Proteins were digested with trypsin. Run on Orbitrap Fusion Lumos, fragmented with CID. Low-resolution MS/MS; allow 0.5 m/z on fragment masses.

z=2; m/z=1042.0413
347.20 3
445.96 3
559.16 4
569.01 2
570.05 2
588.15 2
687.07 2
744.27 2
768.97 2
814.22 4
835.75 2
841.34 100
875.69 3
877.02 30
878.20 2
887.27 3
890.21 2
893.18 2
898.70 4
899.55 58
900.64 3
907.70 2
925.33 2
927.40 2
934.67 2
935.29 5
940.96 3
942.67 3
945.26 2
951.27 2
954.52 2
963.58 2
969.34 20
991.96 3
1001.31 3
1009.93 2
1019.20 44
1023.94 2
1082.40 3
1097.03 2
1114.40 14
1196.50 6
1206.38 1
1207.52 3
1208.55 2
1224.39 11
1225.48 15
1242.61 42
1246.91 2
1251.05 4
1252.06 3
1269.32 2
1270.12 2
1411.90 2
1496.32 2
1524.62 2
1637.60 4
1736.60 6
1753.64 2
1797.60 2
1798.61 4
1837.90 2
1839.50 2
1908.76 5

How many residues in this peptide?
20 residues.

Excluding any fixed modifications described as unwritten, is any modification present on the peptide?
No modification to report.

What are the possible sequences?
VVVDSGDSQNLQPGQIVTAR, probability 0.99

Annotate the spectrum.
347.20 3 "y3"
445.96 3 "y4"
559.16 4 "y5"
569.01 2 "?"
570.05 2 "?"
588.15 2 "?"
687.07 2 "?"
744.27 2 "y7"
768.97 2 "?"
814.22 4 "?"
835.75 2 "y16²⁺"
841.34 100 "y8"
875.69 3 "?"
877.02 30 "?"
878.20 2 "?"
887.27 3 "b9"
890.21 2 "?"
893.18 2 "y17²⁺"
898.70 4 "?"
899.55 58 "?"
900.64 3 "?"
907.70 2 "?"
925.33 2 "?"
927.40 2 "?"
934.67 2 "?"
935.29 5 "?"
940.96 3 "?"
942.67 3 "?"
945.26 2 "?"
951.27 2 "?"
954.52 2 "?"
963.58 2 "?"
969.34 20 "y9"
991.96 3 "?"
1001.31 3 "b10"
1009.93 2 "?"
1019.20 44 "?"
1023.94 2 "?"
1082.40 3 "y10"
1097.03 2 "?"
1114.40 14 "b11"
1196.50 6 "y11"
1206.38 1 "?"
1207.52 3 "?"
1208.55 2 "?"
1224.39 11 "b12-H2O"
1225.48 15 "b12-NH3"
1242.61 42 "b12"
1246.91 2 "?"
1251.05 4 "?"
1252.06 3 "?"
1269.32 2 "?"
1270.12 2 "?"
1411.90 2 "?"
1496.32 2 "?"
1524.62 2 "b15"
1637.60 4 "b16"
1736.60 6 "b17"
1753.64 2 "?"
1797.60 2 "?"
1798.61 4 "?"
1837.90 2 "?"
1839.50 2 "?"
1908.76 5 "b19"

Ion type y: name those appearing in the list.
y3, y4, y5, y7, y8, y9, y10, y11, y16 and y17.